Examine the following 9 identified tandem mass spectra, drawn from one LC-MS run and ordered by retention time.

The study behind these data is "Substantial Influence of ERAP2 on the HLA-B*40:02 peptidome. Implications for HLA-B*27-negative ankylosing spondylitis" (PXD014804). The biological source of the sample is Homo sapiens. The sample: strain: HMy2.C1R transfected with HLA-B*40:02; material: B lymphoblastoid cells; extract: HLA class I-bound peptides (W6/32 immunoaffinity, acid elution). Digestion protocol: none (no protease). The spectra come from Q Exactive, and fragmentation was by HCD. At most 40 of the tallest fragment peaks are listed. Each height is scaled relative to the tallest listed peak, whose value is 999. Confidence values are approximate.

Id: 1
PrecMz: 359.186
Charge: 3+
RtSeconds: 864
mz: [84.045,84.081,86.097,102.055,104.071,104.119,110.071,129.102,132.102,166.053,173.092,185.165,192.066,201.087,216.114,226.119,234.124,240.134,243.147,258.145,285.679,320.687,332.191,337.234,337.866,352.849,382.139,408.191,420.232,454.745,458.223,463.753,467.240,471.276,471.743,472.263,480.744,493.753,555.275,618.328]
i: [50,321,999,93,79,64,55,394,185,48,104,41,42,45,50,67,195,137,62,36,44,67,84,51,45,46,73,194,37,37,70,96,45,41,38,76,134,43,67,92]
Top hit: AEKEPINKM[+15.9949] (very high)
Formula: C45H78N12O16S | Share of listed intensity explained: 48% | Protein: Active breakpoint cluster region-related protein (ABR, Q12979) | Organism: Homo sapiens | Neutral mass: 1074.536 Da | Stretches of unproven order: A1-E2, K3-E4, N7-K8
Peak assignments:
ion	m/z
Imm-L/I	86.097
Imm-K-17	84.081
y3	408.191
a2	173.092
Imm-E	102.055
y5	618.328
b4	458.223
b5	555.275
Imm-E-18	84.045
y1	166.053
b2	201.087
y8-18^2	493.753

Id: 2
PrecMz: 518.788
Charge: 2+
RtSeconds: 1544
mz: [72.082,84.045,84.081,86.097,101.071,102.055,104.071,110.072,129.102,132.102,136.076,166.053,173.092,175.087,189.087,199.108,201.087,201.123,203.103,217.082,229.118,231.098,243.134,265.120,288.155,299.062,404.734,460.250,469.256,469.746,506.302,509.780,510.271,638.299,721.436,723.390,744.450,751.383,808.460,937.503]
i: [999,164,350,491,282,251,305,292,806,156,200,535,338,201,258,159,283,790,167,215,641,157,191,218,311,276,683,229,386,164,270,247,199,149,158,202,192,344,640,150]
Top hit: VESSKLKVM[+15.9949] (very high)
Formula: C44H81N11O15S | Share of listed intensity explained: 62% | Protein: Melanoma-associated antigen H1 (MAGEH1, Q9H213) | Organism: Homo sapiens | Neutral mass: 1035.561 Da | Stretches of unproven order: S3-K5, L6-K7
Peak assignments:
ion	m/z
Imm-V	72.082
a2	201.123
y7^2	404.734
b2	229.118
y7	808.460
y1	166.053
Imm-L/I	86.097
y8^2	469.256
Imm-K-17	84.081
a3	288.155
y4	506.302
int(ES-28)	189.087
Imm-E	102.055
parent-18^2	509.780
y8-18^2	460.250
y2	265.120
int(ES)	217.082
parent-17^2	510.271
Imm-E-18	84.045
y8	937.503

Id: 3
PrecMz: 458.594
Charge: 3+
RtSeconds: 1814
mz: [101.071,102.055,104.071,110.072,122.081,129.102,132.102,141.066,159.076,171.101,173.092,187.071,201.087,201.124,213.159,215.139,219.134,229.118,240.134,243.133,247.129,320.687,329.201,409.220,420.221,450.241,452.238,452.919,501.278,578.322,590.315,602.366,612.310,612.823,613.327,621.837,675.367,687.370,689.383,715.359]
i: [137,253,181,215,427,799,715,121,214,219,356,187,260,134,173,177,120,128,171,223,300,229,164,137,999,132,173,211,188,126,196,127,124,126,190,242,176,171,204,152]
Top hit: KEKEGIVKQDSL (high)
Formula: C59H104N16O21 | Share of listed intensity explained: 28% | Protein: FACT complex subunit SPT16 (SUPT16H, Q9Y5B9) | Organism: Homo sapiens | Neutral mass: 1372.760 Da | Stretches of unproven order: K1-I6, K8-D10
Peak assignments:
ion	m/z
y1	132.102
Imm-E	102.055
b11^2	621.837
parent-17^3	452.919
y6	689.383
y5	590.315
b11-17^2	613.327
b2-18	240.134
Imm-Q	101.071
y2-18	201.124
b10^2	578.322
y2	219.134

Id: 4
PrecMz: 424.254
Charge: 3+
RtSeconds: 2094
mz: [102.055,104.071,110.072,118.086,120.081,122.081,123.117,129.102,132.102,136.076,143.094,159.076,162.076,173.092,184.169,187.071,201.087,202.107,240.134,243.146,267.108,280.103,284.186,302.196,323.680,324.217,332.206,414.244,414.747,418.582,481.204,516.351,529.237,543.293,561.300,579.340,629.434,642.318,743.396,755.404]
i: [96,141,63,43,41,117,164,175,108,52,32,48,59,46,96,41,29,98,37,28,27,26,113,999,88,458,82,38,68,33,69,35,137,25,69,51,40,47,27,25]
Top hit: RENEIIKQKL (high)
Formula: C55H99N17O17 | Share of listed intensity explained: 13% | Protein: Chromosome-associated kinesin KIF4A (KIF4A, O95239) | Organism: Homo sapiens | Neutral mass: 1269.740 Da | Stretches of unproven order: R1-E4, K7-K9
Peak assignments:
ion	m/z
b4	529.237
y1	132.102
Imm-E	102.055
b5	642.318
y5	629.434
y4	516.351
parent-17^3	418.582
b6	755.404

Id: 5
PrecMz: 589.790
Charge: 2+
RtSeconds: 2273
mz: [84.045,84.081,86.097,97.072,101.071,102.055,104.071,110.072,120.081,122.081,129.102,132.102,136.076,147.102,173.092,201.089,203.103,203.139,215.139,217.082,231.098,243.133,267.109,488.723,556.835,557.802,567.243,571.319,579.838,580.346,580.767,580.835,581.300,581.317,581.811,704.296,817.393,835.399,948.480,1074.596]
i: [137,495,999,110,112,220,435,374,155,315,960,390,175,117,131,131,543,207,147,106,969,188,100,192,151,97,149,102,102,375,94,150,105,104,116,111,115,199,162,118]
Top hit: TEINM[+15.9949]KNEAL (high)
Formula: C48H83N13O19S | Share of listed intensity explained: 46% | Protein: Leucine-rich repeat-containing protein 49 (LRRC49, Q8IUZ0) | Organism: Homo sapiens | Neutral mass: 1177.565 Da | Stretches of unproven order: T1-E2, N4-E8
Peak assignments:
ion	m/z
Imm-L/I	86.097
b2	231.098
a2	203.103
Imm-K-17	84.081
y1	132.102
Imm-E	102.055
y2	203.139
y7	835.399
b8^2	488.723
y8	948.480
Imm-E-18	84.045
y7-18	817.393

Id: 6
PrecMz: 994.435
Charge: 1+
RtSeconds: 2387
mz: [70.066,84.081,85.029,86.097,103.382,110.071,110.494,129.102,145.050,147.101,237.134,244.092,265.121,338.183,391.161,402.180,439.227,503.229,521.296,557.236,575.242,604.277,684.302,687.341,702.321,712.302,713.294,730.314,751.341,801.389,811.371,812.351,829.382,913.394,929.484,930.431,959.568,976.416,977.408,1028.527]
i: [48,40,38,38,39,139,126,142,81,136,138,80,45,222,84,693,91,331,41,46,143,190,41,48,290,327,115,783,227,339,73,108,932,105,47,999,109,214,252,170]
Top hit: NEFTTHVM[+15.9949] (very high)
Formula: C42H63N11O15S | Share of listed intensity explained: 85% | Neutral mass: 993.428 Da | Stretches of unproven order: N1-E2
Peak assignments:
ion	m/z
parent-64	930.431
b7	829.382
b6	730.314
y3	402.180
a7	801.389
y4	503.229
b6-18	712.302
a6	702.321
parent-17	977.408
y6	751.341
y3-64	338.183
parent-18	976.416
y5	604.277
b5-18	575.242
Imm-H	110.071
int(HV)	237.134
b6-17	713.294
b7-17	812.351
y4-64	439.227
b3	391.161
b2	244.092
b7-18	811.371
y6-64	687.341
y2	265.121

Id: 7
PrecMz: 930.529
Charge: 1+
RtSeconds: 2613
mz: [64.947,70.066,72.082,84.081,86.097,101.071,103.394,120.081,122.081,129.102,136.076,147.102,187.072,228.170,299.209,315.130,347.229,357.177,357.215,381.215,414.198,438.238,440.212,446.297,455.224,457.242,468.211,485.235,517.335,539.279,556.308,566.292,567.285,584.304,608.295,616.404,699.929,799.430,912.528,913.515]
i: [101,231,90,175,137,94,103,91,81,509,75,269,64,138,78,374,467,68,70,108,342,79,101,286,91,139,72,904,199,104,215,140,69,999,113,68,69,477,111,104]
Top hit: GEQVAVKSL (very high)
Formula: C40H71N11O14 | Share of listed intensity explained: 69% | Protein: Tyrosine-protein kinase JAK1 (JAK1, P23458) | Organism: Homo sapiens | Neutral mass: 929.522 Da | Stretches of unproven order: G1-E2, K7-S8
Peak assignments:
ion	m/z
b6	584.304
b5	485.235
b8	799.430
y3	347.229
b3	315.130
b4	414.198
y4	446.297
a6	556.308
y5	517.335
Imm-K-17	84.081
b6-18	566.292
a5	457.242
int(VK)	228.170
Imm-L/I	86.097
Imm-Q	101.071
Imm-V	72.082
int(AVK)	299.209
b5-17	468.211
int(EQV)	357.177
y6	616.404
b2	187.072

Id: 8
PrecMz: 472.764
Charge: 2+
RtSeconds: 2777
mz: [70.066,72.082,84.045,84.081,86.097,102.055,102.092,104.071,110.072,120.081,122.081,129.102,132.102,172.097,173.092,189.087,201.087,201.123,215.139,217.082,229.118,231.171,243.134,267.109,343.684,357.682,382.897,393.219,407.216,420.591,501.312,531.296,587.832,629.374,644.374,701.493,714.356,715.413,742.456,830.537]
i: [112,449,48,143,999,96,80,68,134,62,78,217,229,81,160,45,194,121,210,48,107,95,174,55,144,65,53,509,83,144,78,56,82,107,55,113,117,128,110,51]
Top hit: HEKYGVVI (high)
Formula: C44H69N11O12 | Share of listed intensity explained: 43% | Protein: Dedicator of cytokinesis protein 4 (DOCK4, Q8N1I0) | Organism: Homo sapiens | Neutral mass: 943.513 Da | Stretches of unproven order: H1-E2, K3-V6
Peak assignments:
ion	m/z
Imm-L/I	86.097
Imm-V	72.082
y1	132.102
Imm-K-17	84.081
Imm-H	110.072
b6	714.356
Imm-E	102.055
y2	231.171
b7^2	407.216
b6^2	357.682
b2	267.109
Imm-E-18	84.045

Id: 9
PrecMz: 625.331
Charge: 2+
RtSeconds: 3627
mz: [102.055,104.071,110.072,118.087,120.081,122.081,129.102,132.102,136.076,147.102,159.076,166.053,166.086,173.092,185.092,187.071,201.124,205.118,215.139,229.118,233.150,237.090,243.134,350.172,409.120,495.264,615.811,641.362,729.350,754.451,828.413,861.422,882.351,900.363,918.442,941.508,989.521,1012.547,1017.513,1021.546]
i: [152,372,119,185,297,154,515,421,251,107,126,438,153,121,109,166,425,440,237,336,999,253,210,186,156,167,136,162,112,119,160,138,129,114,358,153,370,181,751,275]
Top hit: VENFRSQGVTL (very high)
Formula: C54H88N16O18 | Share of listed intensity explained: 46% | Protein: Dynein axonemal heavy chain 17 (DNAH17, Q9UFH2) | Organism: Homo sapiens | Neutral mass: 1248.647 Da | Stretches of unproven order: V1-E2, N3-Q7
Peak assignments:
ion	m/z
y2	233.150
b9	1017.513
a2	201.124
y1	132.102
a9	989.521
b8	918.442
b2	229.118
Imm-F	120.081
y9	1021.546
y2-18	215.139
Imm-E	102.055
b7	861.422